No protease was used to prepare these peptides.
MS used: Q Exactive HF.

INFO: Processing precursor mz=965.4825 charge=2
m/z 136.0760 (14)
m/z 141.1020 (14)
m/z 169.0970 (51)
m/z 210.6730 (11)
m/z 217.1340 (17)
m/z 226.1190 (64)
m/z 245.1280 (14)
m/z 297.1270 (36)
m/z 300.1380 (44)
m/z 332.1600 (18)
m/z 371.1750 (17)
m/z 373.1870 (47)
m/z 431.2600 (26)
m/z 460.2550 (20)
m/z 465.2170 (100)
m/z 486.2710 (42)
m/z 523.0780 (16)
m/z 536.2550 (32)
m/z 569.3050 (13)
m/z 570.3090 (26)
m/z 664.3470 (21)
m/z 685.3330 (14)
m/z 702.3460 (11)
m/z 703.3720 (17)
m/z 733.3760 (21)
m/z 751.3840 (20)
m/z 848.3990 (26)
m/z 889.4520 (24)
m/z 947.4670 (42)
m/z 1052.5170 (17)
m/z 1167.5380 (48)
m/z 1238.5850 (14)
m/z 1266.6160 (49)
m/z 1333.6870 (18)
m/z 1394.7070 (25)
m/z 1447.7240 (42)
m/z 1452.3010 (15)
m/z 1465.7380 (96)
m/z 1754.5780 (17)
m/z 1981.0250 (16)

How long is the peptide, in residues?
Residue count: 16.

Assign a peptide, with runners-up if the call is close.
PFSKKDWYDVKAPAMF (99%)

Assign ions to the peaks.
465.2170 y4 | 1465.7380 b12 | 169.0970 int. AP | 1266.6160 b10 | 1167.5380 b9 | 300.1380 int. PAM | 1447.7240 b12-H2O | 297.1270 y2 | 536.2550 y5 | 1394.7070 b11 | 889.4520 b7 | 664.3470 y6 | 733.3760 b12++ | 460.2550 b4 | 332.1600 b3 | 371.1750 int. APAM | 703.3720 b6 | 217.1340 a2 | 1052.5170 b8 | 141.1020 int. AP-CO | 245.1280 b2 | 136.0760 imm Y

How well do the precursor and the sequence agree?
The computed m/z is 965.4820; the error is therefore +0.5 ppm.

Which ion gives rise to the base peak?
The identity of the m/z 465.2170 peak is y4: the last 4 residues (PAMF), charge 1+.

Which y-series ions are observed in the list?
y2, y4, y5 and y6.